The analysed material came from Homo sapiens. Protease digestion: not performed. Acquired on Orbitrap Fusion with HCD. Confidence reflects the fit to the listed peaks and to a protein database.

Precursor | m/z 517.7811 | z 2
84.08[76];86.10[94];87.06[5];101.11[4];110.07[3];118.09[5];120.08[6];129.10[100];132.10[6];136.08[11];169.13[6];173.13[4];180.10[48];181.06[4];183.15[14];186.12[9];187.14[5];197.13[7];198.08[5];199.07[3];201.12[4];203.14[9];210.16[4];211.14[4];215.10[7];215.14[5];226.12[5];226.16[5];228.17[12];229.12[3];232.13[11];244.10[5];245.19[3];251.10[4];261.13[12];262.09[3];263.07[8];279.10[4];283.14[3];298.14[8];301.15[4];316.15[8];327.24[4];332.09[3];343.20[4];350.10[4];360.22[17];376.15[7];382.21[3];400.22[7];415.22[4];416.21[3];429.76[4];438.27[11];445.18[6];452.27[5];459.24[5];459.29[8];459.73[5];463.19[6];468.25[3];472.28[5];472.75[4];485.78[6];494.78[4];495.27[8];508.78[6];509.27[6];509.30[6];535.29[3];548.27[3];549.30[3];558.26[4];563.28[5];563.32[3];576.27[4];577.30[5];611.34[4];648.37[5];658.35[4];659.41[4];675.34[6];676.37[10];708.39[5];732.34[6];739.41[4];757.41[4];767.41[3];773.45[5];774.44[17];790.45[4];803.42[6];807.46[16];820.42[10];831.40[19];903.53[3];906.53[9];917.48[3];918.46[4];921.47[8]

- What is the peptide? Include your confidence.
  {"LM[Oxidation]DSIVKNV": 0.99}

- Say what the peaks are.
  {"y(1)": 118.09, "y(2)": 232.13, "y(3)": 360.22, "y(4)": 459.29, "y(6)": 659.41, "y(7)": 774.44, "y(8)": 921.47, "b(2)": 261.13, "b(3)": 376.15, "b(4)": 463.19, "b(5)": 576.27, "b(6)": 675.34, "b(8)": 917.48, "b(8)++": 459.24, "y(2)-NH3": 215.10, "y(3)-NH3": 343.20, "y(7)-NH3": 757.41, "b(2)-CH4SO": 197.13, "b(4)-H2O": 445.18, "b(5)-H2O": 558.26, "b(6)-CH4SO": 611.34, "a(5)": 548.27, "precursor-CH4SO++": 485.78, "precursor-H2O++": 508.78, "precursor-NH3++": 509.27, "int(DSI-H2O)": 298.14, "int(DSI)": 316.15, "int(M[Oxidation]DS-H2O)": 332.09, "int(M[Oxidation]DS)": 350.10, "int(DSIV)": 415.22, "imm(K-NH3)": 84.08, "imm(L/I)": 86.10, "imm(N)": 87.06, "imm(K)": 101.11}
Probable co-eluting peptide: KVVGKDYLL (2+), giving y(1) 132.10, b(2) 228.17, y(2) 245.19, b(3) 327.24, y(6) 708.39, b(7) 790.45, y(7) 807.46, b(8) 903.53, y(8) 906.53